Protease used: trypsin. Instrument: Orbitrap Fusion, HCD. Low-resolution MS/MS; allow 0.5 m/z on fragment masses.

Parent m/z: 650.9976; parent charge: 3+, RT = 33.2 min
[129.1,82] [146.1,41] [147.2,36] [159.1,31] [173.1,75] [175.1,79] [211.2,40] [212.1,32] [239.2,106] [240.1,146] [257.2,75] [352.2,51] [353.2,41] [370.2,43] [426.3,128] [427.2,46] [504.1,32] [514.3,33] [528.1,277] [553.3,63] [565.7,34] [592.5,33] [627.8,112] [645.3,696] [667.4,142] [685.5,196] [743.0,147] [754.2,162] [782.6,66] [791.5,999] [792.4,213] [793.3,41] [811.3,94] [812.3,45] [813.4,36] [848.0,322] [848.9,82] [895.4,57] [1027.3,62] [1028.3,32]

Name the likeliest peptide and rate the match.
{"QQLPDDATLRHQIMER": "firm"}

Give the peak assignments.
- 791.5: y13++
- 645.3: parent-H2O+++
- 848.0: y14++
- 528.1: y13+++
- 685.5: y11++
- 743.0: y12++
- 240.1: b2-NH3
- 426.3: b8-H2O++ or b11+++
- 627.8: y10++
- 239.2: b2-H2O
- 129.1: b2++
- 175.1: y1
- 257.2: b2
- 782.6: y13-H2O++
- 352.2: b3-H2O
- 370.2: b3
- 565.7: y14+++
- 592.5: y9++

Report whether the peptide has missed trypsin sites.
Missed cleavage count: 1; located after R10.

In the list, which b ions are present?
b2 and b3.